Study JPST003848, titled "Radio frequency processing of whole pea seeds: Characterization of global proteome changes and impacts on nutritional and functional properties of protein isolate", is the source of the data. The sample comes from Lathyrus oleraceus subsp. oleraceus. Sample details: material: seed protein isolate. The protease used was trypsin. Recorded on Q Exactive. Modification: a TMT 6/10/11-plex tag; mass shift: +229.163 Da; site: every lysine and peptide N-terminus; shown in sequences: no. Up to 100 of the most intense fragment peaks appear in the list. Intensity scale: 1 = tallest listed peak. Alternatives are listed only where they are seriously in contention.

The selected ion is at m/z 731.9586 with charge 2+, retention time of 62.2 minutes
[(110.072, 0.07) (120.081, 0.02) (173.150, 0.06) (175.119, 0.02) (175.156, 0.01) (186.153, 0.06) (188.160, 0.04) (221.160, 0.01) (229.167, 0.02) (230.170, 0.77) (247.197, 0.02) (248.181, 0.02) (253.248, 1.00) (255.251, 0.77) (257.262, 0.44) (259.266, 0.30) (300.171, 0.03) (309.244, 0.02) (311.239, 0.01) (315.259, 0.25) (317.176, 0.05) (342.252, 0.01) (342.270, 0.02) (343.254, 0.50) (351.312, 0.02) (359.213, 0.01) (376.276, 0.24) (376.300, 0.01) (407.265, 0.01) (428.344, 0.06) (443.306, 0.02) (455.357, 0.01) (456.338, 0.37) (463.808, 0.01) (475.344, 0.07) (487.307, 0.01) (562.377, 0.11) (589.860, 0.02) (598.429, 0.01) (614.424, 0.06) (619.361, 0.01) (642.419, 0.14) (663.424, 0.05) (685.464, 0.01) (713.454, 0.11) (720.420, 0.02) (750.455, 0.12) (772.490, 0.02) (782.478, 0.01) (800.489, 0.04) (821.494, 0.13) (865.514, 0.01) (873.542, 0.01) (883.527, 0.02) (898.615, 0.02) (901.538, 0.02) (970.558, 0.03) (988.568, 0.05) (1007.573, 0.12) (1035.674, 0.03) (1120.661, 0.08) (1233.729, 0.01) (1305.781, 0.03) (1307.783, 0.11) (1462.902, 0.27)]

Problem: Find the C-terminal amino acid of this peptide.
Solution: K = lysine.

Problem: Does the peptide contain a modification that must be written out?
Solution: No, none to report.

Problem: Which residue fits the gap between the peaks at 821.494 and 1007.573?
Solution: The gap equals 186.079 and corresponds to tryptophan (W), which has a residue mass of 186.079.

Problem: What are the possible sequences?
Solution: LLWASTSVK (confidence 99%)

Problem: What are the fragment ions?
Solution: cleaved tag 230.170 | b1 343.254 | b2 456.338 | precursor 1462.902 | a1 315.259 | y1 376.276 | b3 642.419 | y6 821.494 | y5 750.455 | y7 1007.573 | y3 562.377 | b4 713.454 | y8 1120.661 | y2 475.344 | a3 614.424 | a2 428.344 | y4 663.424 | b7 988.568 | b5 800.489 | b7-H2O 970.558 | b6-H2O 883.527 | b6 901.538 | a5 772.490 | b5-H2O 782.478 | a6 873.542 | a4 685.464

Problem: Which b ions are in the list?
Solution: b1, b2, b3, b4, b5, b6 and b7.

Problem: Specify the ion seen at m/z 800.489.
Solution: Ion b5 is the peak at m/z 800.489: the first 5 residues (LLWAS), charge 1+.

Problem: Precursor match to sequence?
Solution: Referenced to the computed m/z of 731.9553, the error is +4.5 ppm.